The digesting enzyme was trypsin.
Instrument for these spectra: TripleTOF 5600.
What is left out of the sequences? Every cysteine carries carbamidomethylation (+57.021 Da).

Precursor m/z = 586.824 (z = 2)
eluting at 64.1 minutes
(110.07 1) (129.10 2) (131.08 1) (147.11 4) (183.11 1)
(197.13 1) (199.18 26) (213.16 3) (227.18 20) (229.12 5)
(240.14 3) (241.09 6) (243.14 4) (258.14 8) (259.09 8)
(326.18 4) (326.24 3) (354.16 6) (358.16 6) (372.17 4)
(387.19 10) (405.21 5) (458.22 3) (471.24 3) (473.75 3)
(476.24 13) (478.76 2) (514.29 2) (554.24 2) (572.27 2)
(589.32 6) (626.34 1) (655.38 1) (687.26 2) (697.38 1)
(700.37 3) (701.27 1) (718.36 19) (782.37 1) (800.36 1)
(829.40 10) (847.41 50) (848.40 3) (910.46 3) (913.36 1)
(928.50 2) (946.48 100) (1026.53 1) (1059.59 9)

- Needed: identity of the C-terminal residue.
  The residue is lysine (K).

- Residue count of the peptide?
  10 amino acid residues.

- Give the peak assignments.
  147.11  y1
476.24  y4
589.32  y5
718.36  y6
847.41  y7
946.48  y8
227.18  b2
326.24  b3
1026.53  b9
258.14  y2-H2O
387.19  y3-H2O
458.22  y4-H2O
829.40  y7-H2O
199.18  a2
229.12  internal-VE
259.09  internal-EE

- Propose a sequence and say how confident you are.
  LLVEELAEEK (very high, 99%)

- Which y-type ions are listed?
  y1, y4, y5, y6, y7 and y8.

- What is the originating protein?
  Sporulation-specific protein (At1g22060, F4HZS8), residues 1085 to 1094 (shared; other genes: 3).

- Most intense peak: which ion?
  The annotation at m/z 946.48 is y8, which stands for the last 8 residues (VEELAEEK), charge 1+.